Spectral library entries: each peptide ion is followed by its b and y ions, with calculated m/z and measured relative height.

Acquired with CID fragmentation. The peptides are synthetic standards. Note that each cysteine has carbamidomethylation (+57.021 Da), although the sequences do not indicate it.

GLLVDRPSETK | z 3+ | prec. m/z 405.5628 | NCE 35
147.113 -> 1 <y1>;
171.113 -> 72 <b2>;
189.105 -> 1 <y3++>;
248.160 -> 14 <y2>;
281.148 -> 5 <y5++>;
284.197 -> 53 <b3>;
327.700 -> 11 <b6++>;
359.198 -> 7 <y6++>;
376.227 -> 1 <b7++>;
377.203 -> 1 <y3>;
383.265 -> 22 <b4>;
416.712 -> 74 <y7++>;
464.235 -> 1 <y4>;
466.246 -> 256 <y8++>;
484.264 -> 8 <b9++>;
498.292 -> 1 <b5>;
522.788 -> 999 <y9++>;
561.288 -> 10 <y5>;
579.330 -> 1 <y10++>;
654.393 -> 3 <b6>;
717.389 -> 1 <y6>;
931.484 -> 1 <y8>

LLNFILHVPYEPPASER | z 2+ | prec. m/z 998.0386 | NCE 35
304.162 -> 2 <y2>;
341.218 -> 12 <b3>;
391.194 -> 6 <y3>;
462.231 -> 5 <y4>;
488.287 -> 36 <b4>;
523.251 -> 1 <y9++>;
524.321 -> 5 <b9++>;
559.283 -> 16 <y5>;
601.371 -> 32 <b5>;
641.315 -> 13 <y11++>;
656.336 -> 320 <y6>;
670.374 -> 5 <b11++>;
697.857 -> 22 <y12++>;
714.455 -> 24 <b6>;
754.399 -> 15 <y13++>;
767.427 -> 7 <b13++>;
785.379 -> 15 <y7>;
827.933 -> 14 <y14++>;
846.461 -> 2 <b15++>;
851.514 -> 197 <b7>;
884.954 -> 36 <y15++>;
941.497 -> 1 <y16++>;
948.442 -> 23 <y8>;
950.582 -> 716 <b8>;
1045.495 -> 999 <y9>;
1047.635 -> 47 <b9>;
1144.563 -> 204 <y10>;
1210.698 -> 17 <b10>;
1281.622 -> 177 <y11>;
1339.741 -> 154 <b11>;
1394.706 -> 116 <y12>;
1436.794 -> 5 <b12>;
1507.790 -> 9 <y13>;
1533.846 -> 1 <b13>;
1604.884 -> 5 <b14>;
1654.859 -> 6 <y14>;
1691.916 -> 7 <b15>;
1768.902 -> 1 <y15>;
1820.958 -> 23 <b16>

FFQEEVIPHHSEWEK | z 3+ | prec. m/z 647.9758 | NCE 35
276.155 -> 24 <y2>;
295.144 -> 149 <b2>;
296.142 -> 38 <y4++>;
408.188 -> 26 <y6++>;
423.203 -> 72 <b3>;
462.235 -> 32 <y3>;
476.717 -> 78 <y7++>;
525.244 -> 471 <y8++>;
552.245 -> 67 <b4>;
564.280 -> 23 <b9++>;
581.786 -> 435 <y9++>;
591.277 -> 51 <y4>;
631.320 -> 226 <y10++>;
632.809 -> 64 <b10++>;
676.325 -> 11 <b11++>;
678.309 -> 34 <y5>;
681.288 -> 37 <b5>;
695.841 -> 144 <y11++>;
740.846 -> 21 <b12++>;
760.362 -> 603 <y12++>;
780.356 -> 87 <b6>;
824.392 -> 999 <y13++>;
833.886 -> 7 <b13++>;
893.440 -> 85 <b7>;
897.926 -> 54 <y14++>;
898.407 -> 112 <b14++>;
952.427 -> 12 <y7>;
990.493 -> 4 <b8>;
1049.480 -> 99 <y8>;
1127.552 -> 1 <b9>;
1162.564 -> 8 <y9>;
1390.675 -> 1 <y11>

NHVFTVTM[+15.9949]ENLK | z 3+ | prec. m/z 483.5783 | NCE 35
147.113 -> 22 <y1>;
176.092 -> 3 <b3++>;
249.627 -> 9 <b4++>;
252.109 -> 41 <b2>;
252.145 -> 41 <y4++>;
260.197 -> 23 <y2>;
300.150 -> 29 <b5++>;
325.663 -> 76 <y5++>;
349.685 -> 190 <b6++>;
351.178 -> 18 <b3>;
374.240 -> 47 <y3>;
376.186 -> 999 <y6++>;
400.208 -> 280 <b7++>;
425.721 -> 150 <y7++>;
476.244 -> 34 <y8++>;
498.246 -> 32 <b4>;
503.282 -> 156 <y4>;
538.247 -> 46 <b9++>;
549.779 -> 10 <y9++>;
595.269 -> 50 <b10++>;
599.294 -> 238 <b5>;
599.313 -> 238 <y10++>;
650.318 -> 304 <y5>;
651.811 -> 239 <b11++>;
667.842 -> 9 <y11++>;
698.362 -> 346 <b6>;
751.365 -> 682 <y6>;
799.410 -> 24 <b7>;
850.434 -> 23 <y7>;
1189.531 -> 1 <b10>

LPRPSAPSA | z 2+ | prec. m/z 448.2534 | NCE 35
177.087 -> 23 <y2>;
211.144 -> 18 <b2>;
274.140 -> 617 <y3>;
276.169 -> 3 <b5++>;
311.687 -> 12 <b6++>;
343.185 -> 6 <y7++>;
345.177 -> 33 <y4>;
360.214 -> 315 <b7++>;
367.245 -> 83 <b3>;
391.711 -> 186 <y8++>;
403.730 -> 742 <b8++>;
432.209 -> 8 <y5>;
464.298 -> 5 <b4>;
529.262 -> 82 <y6>;
551.330 -> 36 <b5>;
622.367 -> 999 <b6>;
685.363 -> 47 <y7>;
719.420 -> 4 <b7>;
782.416 -> 34 <y8>;
806.452 -> 39 <b8>

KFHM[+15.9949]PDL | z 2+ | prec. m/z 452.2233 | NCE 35
132.102 -> 52 <y1>;
247.129 -> 37 <y2>;
276.171 -> 72 <b2>;
314.642 -> 23 <y5++>;
329.163 -> 16 <b5++>;
344.182 -> 477 <y3>;
386.676 -> 999 <b6++>;
413.230 -> 348 <b3>;
491.217 -> 281 <y4>;
560.265 -> 443 <b4>;
628.276 -> 308 <y5>;
657.318 -> 10 <b5>;
772.345 -> 109 <b6>;
775.344 -> 117 <y6>

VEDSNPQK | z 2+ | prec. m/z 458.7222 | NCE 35
147.113 -> 30 <y1>;
229.118 -> 280 <b2>;
287.153 -> 12 <y5++>;
344.145 -> 103 <b3>;
372.224 -> 104 <y3>;
431.177 -> 36 <b4>;
545.220 -> 121 <b5>;
573.299 -> 62 <y5>;
688.326 -> 999 <y6>;
770.332 -> 10 <b7>;
817.369 -> 72 <y7>

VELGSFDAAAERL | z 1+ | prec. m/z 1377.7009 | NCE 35
399.224 -> 1 <b4>;
417.246 -> 6 <y3>;
486.256 -> 5 <b5>;
488.283 -> 10 <y4>;
559.320 -> 26 <y5>;
630.357 -> 999 <y6>;
633.324 -> 6 <b6>;
745.384 -> 38 <y7>;
748.351 -> 7 <b7>;
819.388 -> 9 <b8>;
890.425 -> 16 <b9>;
892.452 -> 20 <y8>;
961.463 -> 40 <b10>;
979.484 -> 31 <y9>;
1036.506 -> 155 <y10>;
1090.505 -> 20 <b11>;
1149.590 -> 940 <y11>;
1246.606 -> 238 <b12>;
1278.632 -> 8 <y12>

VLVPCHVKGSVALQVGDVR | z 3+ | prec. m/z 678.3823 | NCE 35
195.111 -> 3 <y3++>;
213.160 -> 53 <b2>;
273.156 -> 11 <y5++>;
274.187 -> 157 <y2>;
312.228 -> 48 <b3>;
337.185 -> 10 <y6++>;
389.214 -> 40 <y3>;
403.223 -> 16 <b7++>;
409.281 -> 17 <b4>;
429.246 -> 30 <y8++>;
446.236 -> 92 <y4>;
467.271 -> 14 <b8++>;
478.780 -> 35 <y9++>;
522.296 -> 21 <y10++>;
539.297 -> 44 <b10++>;
545.304 -> 147 <y5>;
569.312 -> 93 <b5>;
624.350 -> 143 <b12++>;
664.388 -> 267 <y13++>;
673.363 -> 20 <y6>;
706.370 -> 40 <b6>;
744.921 -> 149 <b14++>;
786.447 -> 134 <y7>;
794.456 -> 123 <b15++>;
812.933 -> 73 <y15++>;
822.966 -> 139 <b16++>;
857.484 -> 101 <y8>;
861.459 -> 999 <y16++>;
880.480 -> 255 <b17++>;
910.994 -> 245 <y17++>;
930.014 -> 60 <b18++>;
933.534 -> 41 <b8>;
956.552 -> 30 <y9>;
967.536 -> 66 <y18++>;
990.555 -> 18 <b9>;
1043.584 -> 10 <y10>;
1077.587 -> 15 <b10>;
1100.606 -> 8 <y11>;
1176.656 -> 10 <b11>;
1228.701 -> 10 <y12>;
1247.693 -> 10 <b12>;
1488.836 -> 1 <b14>

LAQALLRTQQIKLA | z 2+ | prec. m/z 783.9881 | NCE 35
313.187 -> 32 <b3>;
331.234 -> 76 <y3>;
384.224 -> 27 <b4>;
401.245 -> 2 <y7++>;
444.318 -> 28 <y4>;
479.296 -> 5 <y8++>;
497.308 -> 58 <b5>;
498.303 -> 28 <b9++>;
562.333 -> 168 <b10++>;
572.377 -> 13 <y5>;
592.380 -> 10 <y10++>;
610.392 -> 60 <b6>;
618.875 -> 120 <b11++>;
682.922 -> 110 <b12++>;
691.928 -> 38 <y12++>;
700.435 -> 14 <y6>;
727.446 -> 29 <y13++>;
739.464 -> 999 <b13++>;
766.493 -> 262 <b7>;
801.483 -> 20 <y7>;
867.541 -> 56 <b8>;
957.584 -> 65 <y8>;
995.600 -> 147 <b9>;
1070.668 -> 72 <y9>;
1123.658 -> 248 <b10>;
1183.752 -> 23 <y10>;
1236.742 -> 556 <b11>;
1254.789 -> 32 <y11>;
1364.837 -> 24 <b12>;
1382.848 -> 3 <y12>

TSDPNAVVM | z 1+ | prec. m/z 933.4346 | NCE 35
304.114 -> 2 <b3>;
348.195 -> 1 <y3>;
401.167 -> 1 <b4>;
419.232 -> 1 <y4>;
515.210 -> 11 <b5>;
533.275 -> 4 <y5>;
586.247 -> 96 <b6>;
630.328 -> 113 <y6>;
685.315 -> 999 <b7>;
745.355 -> 38 <y7>;
784.384 -> 989 <b8>;
832.387 -> 1 <y8>

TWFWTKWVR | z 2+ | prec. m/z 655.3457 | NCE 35
274.187 -> 50 <y2>;
288.134 -> 357 <b2>;
345.208 -> 4 <y5++>;
435.203 -> 155 <b3>;
438.248 -> 51 <y6++>;
460.267 -> 300 <y3>;
511.782 -> 999 <y7++>;
518.756 -> 44 <b7++>;
568.290 -> 13 <b8++>;
588.362 -> 215 <y4>;
604.822 -> 194 <y8++>;
621.282 -> 71 <b4>;
689.409 -> 458 <y5>;
722.330 -> 41 <b5>;
850.425 -> 33 <b6>;
875.489 -> 599 <y6>;
1022.557 -> 781 <y7>;
1036.504 -> 39 <b7>;
1135.572 -> 67 <b8>